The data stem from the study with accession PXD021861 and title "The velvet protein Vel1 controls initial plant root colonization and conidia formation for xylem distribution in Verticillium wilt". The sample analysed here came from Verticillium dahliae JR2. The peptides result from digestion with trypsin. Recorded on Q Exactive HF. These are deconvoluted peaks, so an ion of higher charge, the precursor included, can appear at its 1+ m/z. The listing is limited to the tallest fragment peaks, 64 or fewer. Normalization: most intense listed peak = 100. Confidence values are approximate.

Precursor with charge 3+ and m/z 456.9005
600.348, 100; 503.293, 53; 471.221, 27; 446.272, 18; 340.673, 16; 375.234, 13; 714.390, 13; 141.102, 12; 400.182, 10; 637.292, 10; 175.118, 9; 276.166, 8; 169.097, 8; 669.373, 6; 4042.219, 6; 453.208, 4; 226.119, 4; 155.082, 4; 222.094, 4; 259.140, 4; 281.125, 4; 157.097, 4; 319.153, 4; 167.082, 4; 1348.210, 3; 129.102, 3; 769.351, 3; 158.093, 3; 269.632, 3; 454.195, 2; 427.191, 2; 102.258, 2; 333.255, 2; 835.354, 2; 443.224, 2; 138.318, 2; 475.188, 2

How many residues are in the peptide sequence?
Peptide length = 14 residues.

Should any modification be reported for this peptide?
Nope.

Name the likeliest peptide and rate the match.
APSTNPSNPGAVTR
Estimated probability: 0.99

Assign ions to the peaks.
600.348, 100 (y6+); 503.293, 53 (y5+); 471.221, 27 (b5+); 446.272, 18 (y4+); 340.673, 16 (none); 375.234, 13 (y3+); 714.390, 13 (y7+); 141.102, 12 (a2+); 400.182, 10 (internal PSTN); 637.292, 10 (b7-H2O+); 175.118, 9 (y1+); 276.166, 8 (y2+); 169.097, 8 (b2+); 669.373, 6 (none); 4042.219, 6 (none); 453.208, 4 (b5-H2O+); 226.119, 4 (internal PGA); 155.082, 4 (internal PG); 222.094, 4 (none); 259.140, 4 (y2-NH3+); 281.125, 4 (none); 157.097, 4 (none); 319.153, 4 (none); 167.082, 4 (none); 1348.210, 3 (none); 129.102, 3 (none); 769.351, 3 (b8+); 158.093, 3 (y1-NH3+); 269.632, 3 (none); 454.195, 2 (b5-NH3+); 427.191, 2 (none); 102.258, 2 (none); 333.255, 2 (none); 835.354, 2 (none); 443.224, 2 (a5+); 138.318, 2 (none); 475.188, 2 (none)

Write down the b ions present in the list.
b2, b5 and b8.

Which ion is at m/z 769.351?
Peak at m/z 769.351, assigned b8+: the first 8 residues (APSTNPSN), charge 1+.

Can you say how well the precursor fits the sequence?
Expected m/z 456.9004; deviation +0.2 ppm.

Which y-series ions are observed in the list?
y1, y2, y3, y4, y5, y6 and y7.